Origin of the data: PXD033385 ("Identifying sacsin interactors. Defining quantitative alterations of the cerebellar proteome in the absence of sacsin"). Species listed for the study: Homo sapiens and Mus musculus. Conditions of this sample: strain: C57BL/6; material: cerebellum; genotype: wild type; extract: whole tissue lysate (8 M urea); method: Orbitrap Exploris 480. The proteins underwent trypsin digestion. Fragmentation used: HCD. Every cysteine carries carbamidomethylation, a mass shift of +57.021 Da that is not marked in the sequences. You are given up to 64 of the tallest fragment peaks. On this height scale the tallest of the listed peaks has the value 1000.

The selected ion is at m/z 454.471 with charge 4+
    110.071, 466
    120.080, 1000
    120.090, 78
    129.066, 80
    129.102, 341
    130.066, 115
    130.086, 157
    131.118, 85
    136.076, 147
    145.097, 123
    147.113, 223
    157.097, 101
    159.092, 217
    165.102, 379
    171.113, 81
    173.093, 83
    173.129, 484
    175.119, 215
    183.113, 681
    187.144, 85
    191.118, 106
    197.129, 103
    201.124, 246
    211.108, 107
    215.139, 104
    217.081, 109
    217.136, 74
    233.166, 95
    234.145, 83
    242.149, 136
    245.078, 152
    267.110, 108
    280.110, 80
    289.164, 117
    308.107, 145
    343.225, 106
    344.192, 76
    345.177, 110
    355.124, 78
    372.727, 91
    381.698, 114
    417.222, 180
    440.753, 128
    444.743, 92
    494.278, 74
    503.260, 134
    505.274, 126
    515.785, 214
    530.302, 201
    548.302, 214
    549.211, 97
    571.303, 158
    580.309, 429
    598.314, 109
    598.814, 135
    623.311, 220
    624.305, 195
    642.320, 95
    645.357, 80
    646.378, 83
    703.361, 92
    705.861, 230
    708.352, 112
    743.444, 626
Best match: FCPSGAWEHPETLRK - 0.99
Matched intensity: 37%
Peak identities:
| m/z | ion |
|---|---|
| 120.080 | F immonium |
| 743.444 | y6 |
| 110.071 | H immonium |
| 129.102 | y1-18 |
| 705.861 | y12^2+ |
| 147.113 | y1 |
| 159.092 | W immonium |
| 130.086 | y1-17 |
| 308.107 | b2 |
| 598.814 | y9^2+ M+1 |
| 503.260 | y13^3+ |
| 440.753 | y7^2+ |
| 505.274 | y8^2+ |
| 598.314 | y9^2+ |
| 549.211 | b5 |
| 280.110 | a2 |